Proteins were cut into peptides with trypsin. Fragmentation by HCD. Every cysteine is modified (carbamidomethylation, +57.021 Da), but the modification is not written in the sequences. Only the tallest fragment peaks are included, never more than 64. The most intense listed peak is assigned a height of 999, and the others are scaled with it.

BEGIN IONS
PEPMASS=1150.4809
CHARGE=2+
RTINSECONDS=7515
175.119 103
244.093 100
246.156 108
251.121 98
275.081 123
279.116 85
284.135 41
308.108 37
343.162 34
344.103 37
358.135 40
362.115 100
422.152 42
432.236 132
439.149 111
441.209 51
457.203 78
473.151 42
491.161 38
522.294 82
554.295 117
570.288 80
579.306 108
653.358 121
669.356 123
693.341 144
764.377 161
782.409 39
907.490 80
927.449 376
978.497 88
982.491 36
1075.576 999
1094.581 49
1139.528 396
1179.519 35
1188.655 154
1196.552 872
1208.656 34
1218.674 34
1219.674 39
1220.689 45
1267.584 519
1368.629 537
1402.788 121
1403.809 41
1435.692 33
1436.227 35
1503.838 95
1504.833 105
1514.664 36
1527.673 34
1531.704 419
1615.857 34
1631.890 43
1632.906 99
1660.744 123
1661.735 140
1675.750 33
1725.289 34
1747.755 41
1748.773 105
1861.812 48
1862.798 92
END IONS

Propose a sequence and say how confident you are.
MFCNSEYTAGPDYANFWAR (secure)

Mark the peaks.
  175.119 y1
  246.156 y2
  251.121 a2
  275.081 CN internal
  279.116 b2
  308.108 FC internal
  344.103 CNS-H2O internal
  362.115 CNS internal
  422.152 FCN internal
  432.236 y3
  439.149 b3
  579.306 y4
  693.341 y5
  764.377 y6
  927.449 y7
  1139.528 y9
  1179.519 y10-NH3
  1196.552 y10
  1267.584 y11
  1368.629 y12
  1514.664 y13-NH3
  1531.704 y13
  1660.744 y14
  1661.735 y14 M+1
  1747.755 y15
  1861.812 y16
Probable second peptide in the scan: LVNENVQTTLIPAGGSAIVEFK, charge 2, m/z 1150.63; its peaks: y4 522.294, b5 570.288, b6 669.356, y9 907.490, y11 1075.576, y12 1188.655, y14 1402.788, y15 1503.838, y16 1631.890